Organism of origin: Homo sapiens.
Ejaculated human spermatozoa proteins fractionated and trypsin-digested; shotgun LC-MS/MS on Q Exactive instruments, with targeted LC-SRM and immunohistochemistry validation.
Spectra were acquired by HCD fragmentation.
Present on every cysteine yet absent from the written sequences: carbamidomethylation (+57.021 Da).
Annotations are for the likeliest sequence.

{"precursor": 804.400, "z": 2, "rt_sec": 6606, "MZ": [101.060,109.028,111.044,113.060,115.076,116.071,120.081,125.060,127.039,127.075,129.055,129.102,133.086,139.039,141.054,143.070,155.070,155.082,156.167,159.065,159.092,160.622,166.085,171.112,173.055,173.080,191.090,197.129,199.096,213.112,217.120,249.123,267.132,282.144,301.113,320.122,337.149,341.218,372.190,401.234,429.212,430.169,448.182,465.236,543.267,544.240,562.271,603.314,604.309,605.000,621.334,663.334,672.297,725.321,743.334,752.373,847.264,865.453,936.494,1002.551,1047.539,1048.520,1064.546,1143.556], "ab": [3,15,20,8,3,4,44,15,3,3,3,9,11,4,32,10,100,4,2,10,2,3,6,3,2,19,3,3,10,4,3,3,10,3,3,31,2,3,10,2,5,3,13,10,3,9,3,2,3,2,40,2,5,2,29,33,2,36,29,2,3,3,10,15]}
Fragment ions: y1 +F = 166.085; y2 +T = 267.132; y4 +PT = 465.236; y5 +R = 621.334; y6 +M = 752.373; y7 +L = 865.453; y8 +A = 936.494; y9 +Q = 1064.546; b3 +[Gln->pyro-Glu]-QIF = 372.190; b4 +G = 429.212; b5 +D = 544.240; b6 +Q = 672.297; b7 +A = 743.334; b10 +LMR = 1143.556; y2-H2O = 249.123; y5-NH3 = 604.309; b7-H2O = 725.321; a2 = 197.129; internal GD = 173.055; internal GDQ = 301.113; internal FGD = 320.122; internal LMR = 401.234; internal FGDQ = 448.182; imm. F = 120.081
Interpretation: [Gln->pyro-Glu]-QIFGDQALMRPTTF (very strong, 99%)
Elemental formula: C73H110N18O21S; Calculated mass: 1606.7814 Da; Bond coverage: 10 of 13; Taxon: Homo sapiens; Measured neutral mass: 1606.785 Da; Order taken from the database: Q1-F3, P11-T12